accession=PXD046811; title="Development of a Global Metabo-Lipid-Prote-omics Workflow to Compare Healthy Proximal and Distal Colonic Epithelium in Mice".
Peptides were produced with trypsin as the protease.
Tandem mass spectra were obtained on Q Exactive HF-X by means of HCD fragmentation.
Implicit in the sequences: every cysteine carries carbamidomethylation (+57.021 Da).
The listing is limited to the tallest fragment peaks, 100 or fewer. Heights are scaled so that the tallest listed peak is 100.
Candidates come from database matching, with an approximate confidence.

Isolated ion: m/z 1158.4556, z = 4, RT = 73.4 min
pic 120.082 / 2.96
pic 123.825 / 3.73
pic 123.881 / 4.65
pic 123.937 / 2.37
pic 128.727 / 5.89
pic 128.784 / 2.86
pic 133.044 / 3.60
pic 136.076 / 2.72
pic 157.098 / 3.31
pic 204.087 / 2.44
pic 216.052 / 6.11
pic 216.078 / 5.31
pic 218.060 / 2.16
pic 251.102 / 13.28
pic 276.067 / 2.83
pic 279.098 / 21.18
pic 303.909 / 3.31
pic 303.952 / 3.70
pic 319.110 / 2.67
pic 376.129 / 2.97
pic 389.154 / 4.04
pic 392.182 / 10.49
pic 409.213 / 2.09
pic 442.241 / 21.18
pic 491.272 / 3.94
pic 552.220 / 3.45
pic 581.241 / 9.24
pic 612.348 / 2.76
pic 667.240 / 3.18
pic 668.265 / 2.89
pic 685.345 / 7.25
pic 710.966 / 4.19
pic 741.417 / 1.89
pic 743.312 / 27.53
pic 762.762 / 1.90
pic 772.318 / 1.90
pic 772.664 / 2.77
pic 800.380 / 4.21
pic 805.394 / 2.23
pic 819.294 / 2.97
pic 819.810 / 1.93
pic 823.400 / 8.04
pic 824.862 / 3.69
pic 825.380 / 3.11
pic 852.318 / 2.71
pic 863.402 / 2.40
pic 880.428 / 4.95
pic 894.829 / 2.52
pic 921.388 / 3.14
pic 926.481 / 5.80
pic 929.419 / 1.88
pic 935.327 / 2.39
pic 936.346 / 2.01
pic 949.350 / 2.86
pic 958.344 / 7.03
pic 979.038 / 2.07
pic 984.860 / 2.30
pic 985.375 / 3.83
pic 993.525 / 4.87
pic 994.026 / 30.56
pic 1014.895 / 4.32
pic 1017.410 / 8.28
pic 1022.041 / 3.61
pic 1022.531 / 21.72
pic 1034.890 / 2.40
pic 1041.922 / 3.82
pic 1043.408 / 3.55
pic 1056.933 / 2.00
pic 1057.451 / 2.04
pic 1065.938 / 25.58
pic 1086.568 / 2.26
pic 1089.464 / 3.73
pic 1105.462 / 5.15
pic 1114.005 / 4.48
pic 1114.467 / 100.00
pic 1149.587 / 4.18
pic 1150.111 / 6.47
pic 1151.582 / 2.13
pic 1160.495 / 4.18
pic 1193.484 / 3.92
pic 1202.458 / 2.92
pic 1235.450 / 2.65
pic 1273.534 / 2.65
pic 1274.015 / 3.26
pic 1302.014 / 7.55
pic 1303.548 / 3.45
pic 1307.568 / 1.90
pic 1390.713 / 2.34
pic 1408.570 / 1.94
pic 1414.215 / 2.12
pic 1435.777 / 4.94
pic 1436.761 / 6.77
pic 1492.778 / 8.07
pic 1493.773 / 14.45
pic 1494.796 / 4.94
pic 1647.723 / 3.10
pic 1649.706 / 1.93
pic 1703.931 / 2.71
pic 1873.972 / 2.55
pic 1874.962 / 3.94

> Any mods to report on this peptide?
Yes, namely deamidation on N34.

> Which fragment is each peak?
491.27 (y4); 685.35 (y6 +GH); 800.38 (y7 +N[Deamidated]); 929.42 (y8 +E); 1089.46 (y9 +C); 1160.50 (y10 +A); 1307.57 (y11 +F); 1017.41 (y17²⁺); 1065.94 (y18²⁺ +P); 710.97 (y18³⁺); 1114.47 (y19²⁺ +P); 743.31 (y19³⁺); 772.32 (y20³⁺ +S); 1193.48 (y21²⁺ +A); 1273.53 (y22²⁺ +C); 1302.01 (y23²⁺ +G); 279.10 (b2 +DY); 392.18 (b3 +L); 552.22 (b4 +C); 667.24 (b5 +D); 852.32 (b7 +GQ); 958.34 (b16²⁺); 1014.90 (b17²⁺ +L); 1043.41 (b18²⁺ +G); 1202.46 (b21²⁺ +CAS); 1056.93 (y18-H2O²⁺); 1105.46 (y19-H2O²⁺); 949.35 (b16-H2O²⁺); 1034.89 (b18-NH3²⁺); 251.10 (a2); 218.06 (GC internal); 276.07 (CD internal); 319.11 (CAS internal); 376.13 (GCAS internal); 389.15 (LCD internal); 581.24 (PPPCE internal); 120.08 (imm(F)); 133.04 (imm(C(cam))); 136.08 (imm(Y))

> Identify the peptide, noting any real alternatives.
DYLCDGQEDCRDGSDELGCASPPPCEPNEFACEN[Deamidated]GHCALK
Confidence in the match: 0.98

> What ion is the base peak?
The identity of the m/z 1114.467 peak is y19²⁺: the last 19 residues (PPPCEPNEFACENGHCALK), charge 2+.

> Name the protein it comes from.
Basement membrane-specific heparan sulfate proteoglycan core protein (Hspg2, Q05793), residues 301 to 340.

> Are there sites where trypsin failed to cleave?
1 altogether: after R11.